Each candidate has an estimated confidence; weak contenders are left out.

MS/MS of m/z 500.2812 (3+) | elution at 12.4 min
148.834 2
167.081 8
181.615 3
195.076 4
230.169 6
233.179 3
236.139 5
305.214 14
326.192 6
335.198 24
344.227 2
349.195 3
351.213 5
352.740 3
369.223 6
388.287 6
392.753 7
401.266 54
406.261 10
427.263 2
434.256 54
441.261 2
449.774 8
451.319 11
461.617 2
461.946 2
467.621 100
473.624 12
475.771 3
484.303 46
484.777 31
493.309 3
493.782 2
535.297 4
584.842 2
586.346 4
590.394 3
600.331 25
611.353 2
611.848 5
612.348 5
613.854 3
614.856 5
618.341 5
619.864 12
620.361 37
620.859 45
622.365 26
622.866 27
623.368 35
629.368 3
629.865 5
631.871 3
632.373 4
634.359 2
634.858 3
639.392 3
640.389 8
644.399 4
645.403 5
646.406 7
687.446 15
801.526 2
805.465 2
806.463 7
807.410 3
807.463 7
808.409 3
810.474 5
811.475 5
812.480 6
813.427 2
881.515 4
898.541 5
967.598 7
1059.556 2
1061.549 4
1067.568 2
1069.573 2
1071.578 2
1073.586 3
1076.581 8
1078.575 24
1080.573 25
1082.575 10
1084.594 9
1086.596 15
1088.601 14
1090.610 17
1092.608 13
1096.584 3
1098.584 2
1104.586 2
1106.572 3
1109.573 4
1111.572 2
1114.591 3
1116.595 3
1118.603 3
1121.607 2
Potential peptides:
* (+304.21)-EPS(+79.97)PPRK(+304.21) (prob. 98%)
Mods: a TMTpro tag on the N-terminus, phosphorylation on S3 and a TMTpro tag on K7; Theoretical neutral mass: 1497.8202 Da; Precursor mass error: +1.1 ppm; Share of listed intensity explained: 36%; Bond coverage: 4 of 6; Organism: Homo sapiens; Precursor neutral mass: 1497.822 Da; Order taken from the database: P2-S3, P5-R6
Matched peaks:
451.319 y1
352.740 y3 2+
801.526 y4
401.266 y4 2+
434.256 b1
590.394 y2-NH3
687.446 y3-NH3
344.227 y3-NH3 2+
392.753 y4-NH3 2+
967.598 y6-H3PO4
484.303 y6-H3PO4 2+
600.331 b3-H3PO4
475.771 b6-H3PO4 2+
406.261 a1
467.621 precursor-H3PO4 3+
351.213 internal-PPR
305.214 tag ion

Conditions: Biological source: Homo sapiens. Experimental condition: strain: RPE1; material: cells; tmt mix: wild type and Cdh1 mutant, barasertib and untreated. Enzymatic digestion was performed using trypsin. Instrument = Orbitrap Eclipse; fragmentation = HCD.